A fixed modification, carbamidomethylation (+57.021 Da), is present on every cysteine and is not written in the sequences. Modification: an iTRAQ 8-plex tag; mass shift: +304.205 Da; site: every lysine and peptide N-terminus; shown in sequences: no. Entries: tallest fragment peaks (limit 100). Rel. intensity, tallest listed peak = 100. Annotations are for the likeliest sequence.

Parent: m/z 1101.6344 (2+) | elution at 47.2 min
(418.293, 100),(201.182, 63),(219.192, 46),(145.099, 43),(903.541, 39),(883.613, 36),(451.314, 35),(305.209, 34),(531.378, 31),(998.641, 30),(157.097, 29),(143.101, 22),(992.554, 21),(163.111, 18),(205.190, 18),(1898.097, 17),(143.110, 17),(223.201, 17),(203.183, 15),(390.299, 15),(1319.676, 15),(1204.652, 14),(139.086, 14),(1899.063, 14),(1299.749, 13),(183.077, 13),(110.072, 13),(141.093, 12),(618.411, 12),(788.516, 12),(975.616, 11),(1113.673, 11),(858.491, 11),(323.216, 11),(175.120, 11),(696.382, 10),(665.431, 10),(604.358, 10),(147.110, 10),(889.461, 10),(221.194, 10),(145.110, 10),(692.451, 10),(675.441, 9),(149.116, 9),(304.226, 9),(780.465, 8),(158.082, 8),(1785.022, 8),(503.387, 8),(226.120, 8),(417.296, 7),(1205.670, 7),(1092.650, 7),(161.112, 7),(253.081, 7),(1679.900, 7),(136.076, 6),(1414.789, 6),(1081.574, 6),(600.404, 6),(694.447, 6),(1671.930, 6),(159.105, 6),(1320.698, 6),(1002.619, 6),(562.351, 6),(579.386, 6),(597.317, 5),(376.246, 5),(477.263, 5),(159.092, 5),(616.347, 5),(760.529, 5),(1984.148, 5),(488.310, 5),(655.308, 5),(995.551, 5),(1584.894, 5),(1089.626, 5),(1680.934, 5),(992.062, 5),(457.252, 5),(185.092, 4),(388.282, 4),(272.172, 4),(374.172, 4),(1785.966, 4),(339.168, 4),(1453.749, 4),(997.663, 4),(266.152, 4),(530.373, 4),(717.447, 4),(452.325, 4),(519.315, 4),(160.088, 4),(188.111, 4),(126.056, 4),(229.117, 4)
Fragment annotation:
451.314	y1 +K
883.613	y2 +K
998.641	y3 +D
1113.673	y4 +D
1299.749	y5 +W
1414.789	y6 +D
1584.894	y8 +GL
1671.930	y9 +S
1785.022	y10 +L
418.293	b1 +L
531.378	b2 +L
618.411	b3 +S
675.441	b4 +G
788.516	b5 +L
903.541	b6 +D
1089.626	b7 +W
1204.652	b8 +D
1319.676	b9 +D
600.404	b3-H2O
390.299	a1
503.387	a2
1092.650	parent-H2O^2+
159.092	imm W
305.209	tag ion
Peptide candidates:
1. LLSGLDWDDKK (fairly confident, 90%)
Elemental formula: C79[13C]21H164N23[15N]3O28; Calculated monoisotopic mass: 2201.2824 Da; Share of listed intensity explained: 37%; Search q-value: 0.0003; Organism: Penaeus vannamei; Measured neutral mass: 2201.254 Da

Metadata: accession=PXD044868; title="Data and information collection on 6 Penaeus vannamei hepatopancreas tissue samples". Taxonomy: Penaeus vannamei. Proteins were proteolysed with trypsin. The spectra were recorded on Q Exactive HF.